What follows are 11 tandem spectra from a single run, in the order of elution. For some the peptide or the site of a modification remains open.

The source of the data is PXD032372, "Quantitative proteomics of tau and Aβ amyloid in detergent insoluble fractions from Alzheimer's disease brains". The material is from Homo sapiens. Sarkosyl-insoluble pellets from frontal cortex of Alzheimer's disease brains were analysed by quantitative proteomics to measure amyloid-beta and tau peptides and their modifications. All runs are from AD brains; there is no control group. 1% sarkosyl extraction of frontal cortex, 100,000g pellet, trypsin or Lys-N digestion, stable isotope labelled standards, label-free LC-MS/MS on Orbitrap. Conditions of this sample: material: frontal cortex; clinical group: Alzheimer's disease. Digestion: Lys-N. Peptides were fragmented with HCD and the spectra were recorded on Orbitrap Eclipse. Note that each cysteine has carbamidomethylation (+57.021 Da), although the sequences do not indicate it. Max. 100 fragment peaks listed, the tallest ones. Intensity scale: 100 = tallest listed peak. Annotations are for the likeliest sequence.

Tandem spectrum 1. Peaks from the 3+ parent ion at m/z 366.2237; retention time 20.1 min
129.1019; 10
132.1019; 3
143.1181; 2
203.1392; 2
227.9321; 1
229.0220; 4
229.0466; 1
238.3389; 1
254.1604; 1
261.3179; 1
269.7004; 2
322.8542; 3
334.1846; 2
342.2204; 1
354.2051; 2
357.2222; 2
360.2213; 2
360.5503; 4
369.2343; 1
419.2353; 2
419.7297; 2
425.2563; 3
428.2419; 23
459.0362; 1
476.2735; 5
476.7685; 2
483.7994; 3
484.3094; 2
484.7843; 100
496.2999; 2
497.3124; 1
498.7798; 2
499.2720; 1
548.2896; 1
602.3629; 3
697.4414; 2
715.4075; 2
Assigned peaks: 132.1019 y1, 203.1392 y2, 715.4075 y6, 484.7843 y8 2+, 476.2735 y8-NH3 2+, 360.2213 precursor-H2O 3+, 360.5503 precursor-NH3 3+, 254.1604 internal PR
First choice: KPRQERVAI, 0.90

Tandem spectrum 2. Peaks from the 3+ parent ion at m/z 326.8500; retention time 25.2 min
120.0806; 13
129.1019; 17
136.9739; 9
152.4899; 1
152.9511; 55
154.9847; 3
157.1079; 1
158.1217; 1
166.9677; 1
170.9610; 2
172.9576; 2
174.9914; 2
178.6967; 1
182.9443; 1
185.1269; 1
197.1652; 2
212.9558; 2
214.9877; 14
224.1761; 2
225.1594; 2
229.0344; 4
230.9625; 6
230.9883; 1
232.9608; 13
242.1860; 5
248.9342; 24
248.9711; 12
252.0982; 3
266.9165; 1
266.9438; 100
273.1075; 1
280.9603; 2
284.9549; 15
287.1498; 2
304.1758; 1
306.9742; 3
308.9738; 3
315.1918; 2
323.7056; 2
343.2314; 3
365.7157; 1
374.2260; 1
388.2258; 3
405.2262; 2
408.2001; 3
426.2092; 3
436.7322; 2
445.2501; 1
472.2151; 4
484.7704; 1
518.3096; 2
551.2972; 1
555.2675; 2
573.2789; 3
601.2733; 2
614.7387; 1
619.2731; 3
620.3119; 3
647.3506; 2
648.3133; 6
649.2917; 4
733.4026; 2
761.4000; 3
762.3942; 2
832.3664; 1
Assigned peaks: 242.1860 b2, 343.2314 b3, 323.7056 b5 2+, 388.2258 b6 2+, 445.2501 b7 2+, 472.2151 y4-NH3, 224.1761 b2-H2O, 225.1594 b2-NH3, 315.1918 b5-NH3 2+, 436.7322 b7-NH3 2+, 120.0806 Imm-F
First choice: KLTFRENA, 0.90

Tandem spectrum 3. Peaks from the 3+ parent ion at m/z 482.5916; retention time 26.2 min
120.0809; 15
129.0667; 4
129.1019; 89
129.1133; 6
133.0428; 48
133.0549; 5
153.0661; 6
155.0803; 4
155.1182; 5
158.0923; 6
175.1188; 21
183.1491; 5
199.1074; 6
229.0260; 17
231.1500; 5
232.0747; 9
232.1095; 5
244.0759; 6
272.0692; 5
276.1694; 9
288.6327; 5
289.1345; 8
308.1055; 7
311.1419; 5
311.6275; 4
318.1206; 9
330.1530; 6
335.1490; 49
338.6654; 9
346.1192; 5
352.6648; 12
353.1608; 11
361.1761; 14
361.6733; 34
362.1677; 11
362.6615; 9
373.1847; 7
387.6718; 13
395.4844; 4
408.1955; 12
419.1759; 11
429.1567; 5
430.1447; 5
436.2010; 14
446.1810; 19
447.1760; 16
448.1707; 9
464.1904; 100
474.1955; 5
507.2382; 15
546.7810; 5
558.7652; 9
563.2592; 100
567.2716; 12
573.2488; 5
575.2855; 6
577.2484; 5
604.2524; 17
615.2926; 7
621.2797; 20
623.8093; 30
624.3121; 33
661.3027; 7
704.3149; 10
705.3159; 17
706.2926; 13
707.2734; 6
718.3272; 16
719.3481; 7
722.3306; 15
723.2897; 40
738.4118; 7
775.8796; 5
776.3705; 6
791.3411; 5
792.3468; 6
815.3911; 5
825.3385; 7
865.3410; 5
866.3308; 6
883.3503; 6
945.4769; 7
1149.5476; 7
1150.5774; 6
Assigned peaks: 621.2797 y5, 311.1419 y5 2+, 718.3272 y6, 815.3911 y7, 408.1955 y7 2+, 129.1019 b2 2+, 604.2524 y5-NH3, 120.0809 Imm-F
First choice: KKLFNPPEESEK, 0.30; or something else, 0.70

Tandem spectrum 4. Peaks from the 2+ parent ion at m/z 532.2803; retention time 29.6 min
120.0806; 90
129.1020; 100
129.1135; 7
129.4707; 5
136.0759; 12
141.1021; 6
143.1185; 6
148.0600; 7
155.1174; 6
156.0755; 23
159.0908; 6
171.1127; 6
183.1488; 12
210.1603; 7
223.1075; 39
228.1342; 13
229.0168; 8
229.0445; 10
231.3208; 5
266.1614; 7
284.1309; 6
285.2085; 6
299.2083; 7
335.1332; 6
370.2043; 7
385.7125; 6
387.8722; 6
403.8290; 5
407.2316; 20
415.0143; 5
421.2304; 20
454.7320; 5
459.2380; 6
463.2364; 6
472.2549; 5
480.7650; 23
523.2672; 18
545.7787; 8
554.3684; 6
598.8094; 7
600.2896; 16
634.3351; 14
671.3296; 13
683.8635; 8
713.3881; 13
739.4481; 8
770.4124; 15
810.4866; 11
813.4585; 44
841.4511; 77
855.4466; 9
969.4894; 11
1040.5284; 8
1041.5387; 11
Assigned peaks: 223.1075 y2, 285.2085 b2, 713.3881 b6, 770.4124 b7, 385.7125 b7 2+, 841.4511 b8, 421.2304 b8 2+, 813.4585 a8, 523.2672 precursor-H2O 2+, 120.0806 Imm-F, 129.1135 Imm-R
First choice: KRELGEGAFG, 0.80; or something else, 0.20

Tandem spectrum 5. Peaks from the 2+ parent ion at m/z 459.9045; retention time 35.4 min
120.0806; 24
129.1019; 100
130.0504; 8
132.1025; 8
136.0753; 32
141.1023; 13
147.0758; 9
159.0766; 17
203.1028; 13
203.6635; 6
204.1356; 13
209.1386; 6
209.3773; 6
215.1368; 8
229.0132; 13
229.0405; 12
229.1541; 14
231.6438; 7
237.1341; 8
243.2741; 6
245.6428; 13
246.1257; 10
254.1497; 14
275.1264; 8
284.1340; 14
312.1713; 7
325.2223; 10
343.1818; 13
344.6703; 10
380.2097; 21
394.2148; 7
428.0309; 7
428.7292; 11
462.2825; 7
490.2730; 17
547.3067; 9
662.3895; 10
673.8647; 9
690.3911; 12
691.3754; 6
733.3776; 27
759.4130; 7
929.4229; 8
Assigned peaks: -
First choice: unidentified

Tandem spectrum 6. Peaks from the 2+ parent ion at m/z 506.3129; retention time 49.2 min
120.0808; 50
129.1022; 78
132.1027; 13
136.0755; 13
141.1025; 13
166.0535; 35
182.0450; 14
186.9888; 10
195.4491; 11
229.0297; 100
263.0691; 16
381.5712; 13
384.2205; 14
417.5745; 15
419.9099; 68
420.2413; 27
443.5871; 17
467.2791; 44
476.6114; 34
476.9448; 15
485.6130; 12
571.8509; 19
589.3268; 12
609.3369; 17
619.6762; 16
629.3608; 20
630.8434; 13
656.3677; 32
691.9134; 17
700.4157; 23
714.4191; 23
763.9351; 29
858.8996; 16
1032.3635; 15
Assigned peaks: -
First choice: none found

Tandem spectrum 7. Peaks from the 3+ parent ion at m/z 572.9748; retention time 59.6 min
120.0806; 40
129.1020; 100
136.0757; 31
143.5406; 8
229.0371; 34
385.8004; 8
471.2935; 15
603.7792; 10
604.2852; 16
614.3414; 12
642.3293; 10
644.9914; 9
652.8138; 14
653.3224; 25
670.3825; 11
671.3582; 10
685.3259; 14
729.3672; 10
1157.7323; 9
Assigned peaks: -
First choice: unassigned

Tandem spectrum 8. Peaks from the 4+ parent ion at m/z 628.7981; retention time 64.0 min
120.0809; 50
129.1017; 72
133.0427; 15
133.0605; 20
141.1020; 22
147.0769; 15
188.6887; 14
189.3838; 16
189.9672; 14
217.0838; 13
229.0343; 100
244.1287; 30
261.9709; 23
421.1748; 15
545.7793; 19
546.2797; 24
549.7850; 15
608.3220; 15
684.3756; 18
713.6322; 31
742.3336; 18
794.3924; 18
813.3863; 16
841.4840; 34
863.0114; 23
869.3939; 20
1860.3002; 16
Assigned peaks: -
First choice: no confident match

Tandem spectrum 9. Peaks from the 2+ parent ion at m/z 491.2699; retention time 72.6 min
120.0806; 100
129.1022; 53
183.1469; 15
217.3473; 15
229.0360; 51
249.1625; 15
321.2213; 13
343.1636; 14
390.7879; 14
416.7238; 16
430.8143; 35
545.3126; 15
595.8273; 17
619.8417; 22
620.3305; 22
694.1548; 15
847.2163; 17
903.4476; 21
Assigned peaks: -
First choice: unassigned

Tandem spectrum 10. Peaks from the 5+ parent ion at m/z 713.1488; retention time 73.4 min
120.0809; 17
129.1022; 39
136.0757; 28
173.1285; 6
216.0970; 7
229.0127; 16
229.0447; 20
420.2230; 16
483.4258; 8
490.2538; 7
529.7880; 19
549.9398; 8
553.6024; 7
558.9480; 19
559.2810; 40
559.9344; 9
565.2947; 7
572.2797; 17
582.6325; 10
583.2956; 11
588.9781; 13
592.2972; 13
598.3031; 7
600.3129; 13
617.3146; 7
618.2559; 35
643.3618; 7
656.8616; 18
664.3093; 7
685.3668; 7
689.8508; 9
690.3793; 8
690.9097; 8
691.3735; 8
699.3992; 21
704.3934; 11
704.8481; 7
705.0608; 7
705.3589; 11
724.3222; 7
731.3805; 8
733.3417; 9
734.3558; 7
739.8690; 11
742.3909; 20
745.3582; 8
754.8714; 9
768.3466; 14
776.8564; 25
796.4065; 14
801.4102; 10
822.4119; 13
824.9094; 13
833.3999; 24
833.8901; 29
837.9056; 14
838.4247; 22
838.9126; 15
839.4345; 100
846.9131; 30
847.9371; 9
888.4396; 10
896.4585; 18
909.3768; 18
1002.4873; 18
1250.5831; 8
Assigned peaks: -
First choice: no peptide assigned

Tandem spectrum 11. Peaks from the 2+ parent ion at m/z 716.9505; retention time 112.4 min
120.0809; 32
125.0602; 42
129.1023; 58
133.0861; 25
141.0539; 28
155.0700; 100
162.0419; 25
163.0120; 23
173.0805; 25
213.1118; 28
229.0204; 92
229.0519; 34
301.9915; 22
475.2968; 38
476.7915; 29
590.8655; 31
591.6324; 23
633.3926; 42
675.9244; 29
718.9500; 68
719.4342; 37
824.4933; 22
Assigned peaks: -
First choice: unidentified